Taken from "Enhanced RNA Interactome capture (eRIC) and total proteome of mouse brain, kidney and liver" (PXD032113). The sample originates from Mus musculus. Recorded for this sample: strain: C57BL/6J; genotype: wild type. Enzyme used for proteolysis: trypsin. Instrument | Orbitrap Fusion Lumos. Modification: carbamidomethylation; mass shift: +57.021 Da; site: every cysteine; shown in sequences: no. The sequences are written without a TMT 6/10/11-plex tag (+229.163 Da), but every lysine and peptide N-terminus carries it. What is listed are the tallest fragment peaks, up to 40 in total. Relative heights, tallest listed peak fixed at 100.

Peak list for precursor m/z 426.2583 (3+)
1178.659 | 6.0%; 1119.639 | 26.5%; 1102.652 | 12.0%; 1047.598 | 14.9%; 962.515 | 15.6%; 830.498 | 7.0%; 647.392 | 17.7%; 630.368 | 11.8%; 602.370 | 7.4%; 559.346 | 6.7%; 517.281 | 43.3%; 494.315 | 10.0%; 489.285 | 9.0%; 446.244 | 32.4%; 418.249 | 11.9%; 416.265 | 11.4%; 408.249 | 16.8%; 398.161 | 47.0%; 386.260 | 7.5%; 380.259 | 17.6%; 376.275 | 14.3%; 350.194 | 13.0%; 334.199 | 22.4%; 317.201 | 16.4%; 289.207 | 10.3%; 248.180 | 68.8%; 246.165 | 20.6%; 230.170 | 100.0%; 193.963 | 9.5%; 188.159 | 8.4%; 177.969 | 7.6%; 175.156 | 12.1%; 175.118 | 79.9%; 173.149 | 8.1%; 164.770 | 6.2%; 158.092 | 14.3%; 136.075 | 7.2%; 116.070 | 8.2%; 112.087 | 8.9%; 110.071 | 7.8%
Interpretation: SEALKDR
Conf.: strong, 95%
PTMs: only the fixed ones; Elemental formula: C49[13C]8H99N13[15N]2O17; Cleavages seen: 6 of 6; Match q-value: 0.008; Neutral mass: 1275.753 Da; Order not shown by the fragments: none
Assigned peaks:
* 112.087 = imm(R-NH3)
* 158.092 = y_1-NH3
* 175.118 = y_1
* 230.170 = whole tag
* 289.207 = a_1
* 317.201 = b_1
* 416.265 = y_5++
* 418.249 = a_2
* 446.244 = b_2
* 489.285 = a_3
* 494.315 = b_5++
* 517.281 = b_3
* 602.370 = a_4
* 630.368 = b_4
* 1102.652 = b_6